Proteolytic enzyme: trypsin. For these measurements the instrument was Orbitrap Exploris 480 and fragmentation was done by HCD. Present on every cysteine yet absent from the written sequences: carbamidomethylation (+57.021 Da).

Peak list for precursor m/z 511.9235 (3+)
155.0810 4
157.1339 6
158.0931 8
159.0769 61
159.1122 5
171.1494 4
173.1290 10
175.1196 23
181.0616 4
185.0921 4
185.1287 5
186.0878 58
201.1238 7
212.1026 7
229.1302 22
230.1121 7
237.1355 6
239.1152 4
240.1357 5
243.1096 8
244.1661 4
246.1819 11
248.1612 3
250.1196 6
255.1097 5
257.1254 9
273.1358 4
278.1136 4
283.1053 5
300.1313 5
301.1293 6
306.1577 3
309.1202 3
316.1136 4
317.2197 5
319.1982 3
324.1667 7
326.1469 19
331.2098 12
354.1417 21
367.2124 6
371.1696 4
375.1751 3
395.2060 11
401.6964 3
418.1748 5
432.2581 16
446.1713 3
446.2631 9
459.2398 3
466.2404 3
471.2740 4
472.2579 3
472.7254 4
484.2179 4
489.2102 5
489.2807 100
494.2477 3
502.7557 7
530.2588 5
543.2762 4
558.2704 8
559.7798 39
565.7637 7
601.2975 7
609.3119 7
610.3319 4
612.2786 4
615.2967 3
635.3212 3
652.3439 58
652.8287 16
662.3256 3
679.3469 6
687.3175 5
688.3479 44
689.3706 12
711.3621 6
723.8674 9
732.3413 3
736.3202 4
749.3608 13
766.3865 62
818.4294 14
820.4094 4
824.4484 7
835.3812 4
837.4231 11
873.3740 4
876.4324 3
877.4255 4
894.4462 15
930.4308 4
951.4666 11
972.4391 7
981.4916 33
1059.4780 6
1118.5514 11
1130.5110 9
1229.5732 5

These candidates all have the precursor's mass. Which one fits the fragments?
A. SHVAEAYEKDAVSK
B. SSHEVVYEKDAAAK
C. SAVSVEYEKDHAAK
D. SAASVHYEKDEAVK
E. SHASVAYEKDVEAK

(D)

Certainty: secure
Peak identities:
b2 159.0769
y3 2+ 159.1122
b3-H2O 212.1026
b3 230.1121
y2 246.1819
SVH-H2O internal 306.1577
DEA internal 316.1136
y3 317.2197
SVH internal 324.1667
ASVH internal 395.2060
y4 446.2631
y5-H2O 543.2762
HYEK internal 558.2704
y9 2+ 559.7798
y10 2+ 609.3119
y11 2+ 652.8287
y12-H2O 2+ 679.3469
y12 2+ 688.3479
y13 2+ 723.8674
y7 818.4294
y8 981.4916
y9 1118.5514